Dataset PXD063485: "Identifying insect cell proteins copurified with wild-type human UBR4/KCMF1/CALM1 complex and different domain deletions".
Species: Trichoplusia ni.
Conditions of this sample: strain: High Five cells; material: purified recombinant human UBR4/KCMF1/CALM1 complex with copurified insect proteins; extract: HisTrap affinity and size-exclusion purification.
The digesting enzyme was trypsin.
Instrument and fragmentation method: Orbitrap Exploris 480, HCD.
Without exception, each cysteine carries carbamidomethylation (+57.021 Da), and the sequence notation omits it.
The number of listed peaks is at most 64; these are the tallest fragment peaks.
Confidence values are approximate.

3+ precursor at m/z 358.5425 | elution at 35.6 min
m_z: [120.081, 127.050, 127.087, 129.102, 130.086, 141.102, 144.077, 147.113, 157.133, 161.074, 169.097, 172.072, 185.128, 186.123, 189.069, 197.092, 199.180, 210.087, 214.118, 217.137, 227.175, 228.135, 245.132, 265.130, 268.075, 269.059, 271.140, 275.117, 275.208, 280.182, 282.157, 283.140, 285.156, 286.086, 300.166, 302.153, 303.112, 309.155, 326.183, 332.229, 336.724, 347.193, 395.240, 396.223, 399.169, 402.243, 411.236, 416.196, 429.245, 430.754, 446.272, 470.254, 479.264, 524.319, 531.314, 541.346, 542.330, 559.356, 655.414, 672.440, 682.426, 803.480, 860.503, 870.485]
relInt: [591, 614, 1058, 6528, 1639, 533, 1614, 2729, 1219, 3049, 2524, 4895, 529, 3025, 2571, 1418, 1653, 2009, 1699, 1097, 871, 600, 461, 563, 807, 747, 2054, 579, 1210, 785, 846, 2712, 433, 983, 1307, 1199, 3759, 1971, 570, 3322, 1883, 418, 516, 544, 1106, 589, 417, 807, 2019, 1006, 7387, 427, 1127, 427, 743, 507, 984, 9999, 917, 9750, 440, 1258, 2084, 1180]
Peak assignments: y5 (559.356) | y6 (672.440) | y4 (446.272) | y1-H2O (129.102) | int(NG) (172.072) | int(NGM) (303.112) | y3 (332.229) | int(GM-CO) (161.074) | a2 (186.123) | y1 (147.113) | int(GM) (189.069) | y8 (860.503) | b3 (271.140) | y4-NH3 (429.245) | y6^2 (336.724) | b2 (214.118) | int(LL-CO) (199.180) | y1-NH3 (130.086) | int(NG-CO) (144.077) | b2-NH3 (197.092) | int(NGK) (300.166) | y7 (803.480) | y2 (275.208) | int(GML) (302.153) | y9-NH3^2 (479.264) | int(ML-CO) (217.137) | y8^2 (430.754) | y5-NH3 (542.330) | y6-NH3 (655.414) | int(LL) (227.175) | int(NGML) (416.196) | y5^2 (280.182) | int(LN) (228.135) | y7^2 (402.243) | int(ML) (245.132) | int(LNG) (285.156)
Candidate: VNGMLLNGKK
ID confidence: very strong, 99%
Modifications: none; Chemical formula: C46H84N14O13S; Monoisotopic mass: 1072.6063 Da; Matched intensity: 77%; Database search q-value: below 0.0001; Source protein: Polyadenylate-binding protein (LOC113496349, A0A7E5VT50); Position in protein: 159-168; Residues the ladder does not order: V1-N2